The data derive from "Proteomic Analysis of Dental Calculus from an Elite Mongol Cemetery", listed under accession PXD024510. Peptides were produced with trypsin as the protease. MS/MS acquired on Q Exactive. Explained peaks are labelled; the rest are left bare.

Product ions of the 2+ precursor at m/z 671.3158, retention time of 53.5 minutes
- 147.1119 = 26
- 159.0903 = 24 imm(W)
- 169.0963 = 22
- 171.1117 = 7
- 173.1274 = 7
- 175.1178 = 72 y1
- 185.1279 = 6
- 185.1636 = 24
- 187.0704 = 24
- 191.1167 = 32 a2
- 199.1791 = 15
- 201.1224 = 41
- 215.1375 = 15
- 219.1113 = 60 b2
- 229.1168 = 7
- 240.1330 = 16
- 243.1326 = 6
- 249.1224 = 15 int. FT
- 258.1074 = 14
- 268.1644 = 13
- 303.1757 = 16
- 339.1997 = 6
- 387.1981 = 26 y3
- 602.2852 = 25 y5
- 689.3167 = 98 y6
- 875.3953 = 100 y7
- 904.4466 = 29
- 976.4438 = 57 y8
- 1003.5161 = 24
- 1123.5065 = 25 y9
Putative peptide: FAFTWSSQPDR, 99%
Modifications: none; Calculated mass: 1340.6149 Da; Error: +1.6 ppm; Precursor neutral mass: 1340.617 Da; Order taken from the database: F1-A2, S7-Q8, P9-D10